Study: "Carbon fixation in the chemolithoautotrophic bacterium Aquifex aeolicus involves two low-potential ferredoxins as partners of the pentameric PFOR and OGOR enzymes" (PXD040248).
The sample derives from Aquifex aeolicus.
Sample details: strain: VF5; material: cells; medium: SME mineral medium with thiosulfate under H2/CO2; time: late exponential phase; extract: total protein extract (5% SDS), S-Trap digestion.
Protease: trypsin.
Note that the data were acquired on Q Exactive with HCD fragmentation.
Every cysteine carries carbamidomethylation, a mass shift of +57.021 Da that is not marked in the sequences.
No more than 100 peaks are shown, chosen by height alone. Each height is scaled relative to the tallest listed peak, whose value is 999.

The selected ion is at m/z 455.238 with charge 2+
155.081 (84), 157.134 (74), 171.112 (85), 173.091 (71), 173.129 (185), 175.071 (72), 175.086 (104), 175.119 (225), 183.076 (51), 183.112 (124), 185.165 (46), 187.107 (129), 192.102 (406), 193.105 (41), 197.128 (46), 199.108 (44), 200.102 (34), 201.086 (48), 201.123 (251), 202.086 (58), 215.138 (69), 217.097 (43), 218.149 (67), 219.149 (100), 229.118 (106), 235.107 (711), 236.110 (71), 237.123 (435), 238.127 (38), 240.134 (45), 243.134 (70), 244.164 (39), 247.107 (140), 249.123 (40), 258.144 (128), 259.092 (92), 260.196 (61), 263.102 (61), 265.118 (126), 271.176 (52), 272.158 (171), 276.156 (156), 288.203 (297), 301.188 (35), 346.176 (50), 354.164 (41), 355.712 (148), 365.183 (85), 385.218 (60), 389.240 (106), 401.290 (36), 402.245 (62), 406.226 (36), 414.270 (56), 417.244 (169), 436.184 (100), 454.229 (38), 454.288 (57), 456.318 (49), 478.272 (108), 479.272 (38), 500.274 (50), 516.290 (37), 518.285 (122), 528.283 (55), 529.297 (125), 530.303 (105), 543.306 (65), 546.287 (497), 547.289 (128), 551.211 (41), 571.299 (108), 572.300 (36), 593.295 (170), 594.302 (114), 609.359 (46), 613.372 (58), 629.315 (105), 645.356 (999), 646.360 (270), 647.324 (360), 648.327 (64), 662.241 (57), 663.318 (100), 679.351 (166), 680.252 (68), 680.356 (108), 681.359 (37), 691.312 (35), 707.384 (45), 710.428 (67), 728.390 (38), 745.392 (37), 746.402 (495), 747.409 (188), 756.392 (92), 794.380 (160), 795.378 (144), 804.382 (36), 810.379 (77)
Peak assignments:
y1	175.12
y2	288.20
y3	417.24
y4	546.29
y5	645.36
y6	746.40
b2	265.12
y2-17	271.18
y4-18	528.28
y6-18	728.39
b2-18	247.11
b3-18	346.18
a2	237.12
a2 13C	238.13
y4 13C	547.29
y5 13C	646.36
y6 13C	747.41
ID: YTVEELR [0.99]
Formula: C40H64N10O14
Explained intensity: 35%
Bond coverage: 6 of 6
Source protein: Leucine--tRNA ligase subunit beta (leuS', O67646)
Neutral mass: 908.461 Da
Cleavage: one end was not made by the enzyme